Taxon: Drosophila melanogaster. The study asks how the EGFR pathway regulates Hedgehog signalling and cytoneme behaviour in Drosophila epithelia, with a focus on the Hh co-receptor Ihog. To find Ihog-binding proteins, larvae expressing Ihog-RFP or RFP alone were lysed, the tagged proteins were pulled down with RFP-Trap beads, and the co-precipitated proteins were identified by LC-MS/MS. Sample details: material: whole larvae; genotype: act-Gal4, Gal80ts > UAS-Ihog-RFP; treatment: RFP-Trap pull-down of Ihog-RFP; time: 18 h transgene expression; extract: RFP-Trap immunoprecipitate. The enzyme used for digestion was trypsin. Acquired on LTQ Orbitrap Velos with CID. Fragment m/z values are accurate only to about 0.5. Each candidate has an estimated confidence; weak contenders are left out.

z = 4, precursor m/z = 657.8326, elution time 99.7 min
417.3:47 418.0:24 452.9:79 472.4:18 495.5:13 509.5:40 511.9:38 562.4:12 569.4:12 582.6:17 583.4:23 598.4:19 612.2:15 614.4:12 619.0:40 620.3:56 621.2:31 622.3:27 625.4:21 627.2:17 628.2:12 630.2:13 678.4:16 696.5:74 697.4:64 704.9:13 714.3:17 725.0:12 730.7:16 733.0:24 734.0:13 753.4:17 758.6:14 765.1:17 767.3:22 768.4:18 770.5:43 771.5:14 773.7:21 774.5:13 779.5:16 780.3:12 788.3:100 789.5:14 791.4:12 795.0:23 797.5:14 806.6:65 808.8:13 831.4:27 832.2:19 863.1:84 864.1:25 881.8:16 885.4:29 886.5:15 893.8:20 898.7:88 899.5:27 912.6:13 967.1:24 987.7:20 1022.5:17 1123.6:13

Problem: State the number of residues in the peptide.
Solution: 24 residues.

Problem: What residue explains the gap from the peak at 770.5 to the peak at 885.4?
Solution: The gap amounts to 114.9; the matching residue is aspartate (D) at residue mass 115.0.

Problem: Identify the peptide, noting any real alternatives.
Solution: HEATSVAHALFLDLTHDNPSPVEK
Certainty: firm, 99%

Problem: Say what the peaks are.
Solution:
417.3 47 b8^2
418.0 24 unassigned
452.9 79 b9^2
472.4 18 y4
495.5 13 unassigned
509.5 40 b10^2
511.9 38 y9^2
562.4 12 unassigned
569.4 12 unassigned
582.6 17 unassigned
583.4 23 unassigned
598.4 19 unassigned
612.2 15 unassigned
614.4 12 unassigned
619.0 40 y11^2
620.3 56 unassigned
621.2 31 unassigned
622.3 27 unassigned
625.4 21 b6
627.2 17 unassigned
628.2 12 unassigned
630.2 13 unassigned
678.4 16 b7-18
696.5 74 b7 or b13^2
697.4 64 unassigned
704.9 13 unassigned
714.3 17 unassigned
725.0 12 unassigned
730.7 16 unassigned
733.0 24 y13^2
734.0 13 unassigned
753.4 17 b14^2 or y7-17
758.6 14 unassigned
765.1 17 unassigned
767.3 22 unassigned
768.4 18 unassigned
770.5 43 y7
771.5 14 y7 isotope
773.7 21 unassigned
774.5 13 unassigned
779.5 16 unassigned
780.3 12 unassigned
788.3 100 y22^3
789.5 14 unassigned
791.4 12 unassigned
795.0 23 unassigned
797.5 14 unassigned
806.6 65 y14^2
808.8 13 unassigned
831.4 27 unassigned
832.2 19 unassigned
863.1 84 y15^2
864.1 25 unassigned
881.8 16 unassigned
885.4 29 y8
886.5 15 unassigned
893.8 20 unassigned
898.7 88 y16^2
899.5 27 unassigned
912.6 13 unassigned
967.1 24 y17^2
987.7 20 unassigned
1022.5 17 y9
1123.6 13 y10

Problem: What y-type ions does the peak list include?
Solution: y4, y7, y8, y9, y10, y11, y13, y14, y15, y16, y17 and y22.